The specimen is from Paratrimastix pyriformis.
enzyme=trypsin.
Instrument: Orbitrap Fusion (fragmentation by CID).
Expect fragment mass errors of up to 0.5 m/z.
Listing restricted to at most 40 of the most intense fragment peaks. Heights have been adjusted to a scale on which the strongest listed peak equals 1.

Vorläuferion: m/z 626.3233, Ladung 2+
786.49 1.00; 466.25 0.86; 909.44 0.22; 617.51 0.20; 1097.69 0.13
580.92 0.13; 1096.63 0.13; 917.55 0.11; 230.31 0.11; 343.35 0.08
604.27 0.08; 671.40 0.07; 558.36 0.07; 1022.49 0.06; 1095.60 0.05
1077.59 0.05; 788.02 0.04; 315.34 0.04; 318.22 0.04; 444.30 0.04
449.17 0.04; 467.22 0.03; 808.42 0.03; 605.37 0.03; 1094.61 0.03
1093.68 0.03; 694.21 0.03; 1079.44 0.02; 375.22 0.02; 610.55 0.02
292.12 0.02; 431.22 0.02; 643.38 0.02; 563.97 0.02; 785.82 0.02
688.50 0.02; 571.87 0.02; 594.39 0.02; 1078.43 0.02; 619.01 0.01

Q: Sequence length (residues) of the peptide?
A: The peptide has 8 residues.

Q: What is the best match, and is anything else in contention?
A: [TMT6plex]-ITNIDMC[Carbamidomethyl]R
Estimated probability: 0.99

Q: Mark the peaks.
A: 786.49 = b5 | 466.25 = y3 | 909.44 = y7 | 617.51 = prec-H2O^2 | 917.55 = b6 | 343.35 = b1 | 671.40 = b4 | 558.36 = b3 | 1077.59 = b7 | 315.34 = a1 | 318.22 = y2-NH3 | 444.30 = b2 | 449.17 = y3-NH3 | 467.22 = y3 M+1 | 808.42 = y6 | 694.21 = y5 | 1078.43 = b7 M+1

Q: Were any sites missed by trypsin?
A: None.

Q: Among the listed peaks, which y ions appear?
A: y3, y5, y6 and y7.

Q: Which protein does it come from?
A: Sde2 N-terminal ubiquitin domain-containing protein (PAPYR_97, A0ABQ8UZV0), residues 99 to 106.

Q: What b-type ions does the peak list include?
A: b1, b2, b3, b4, b5, b6 and b7.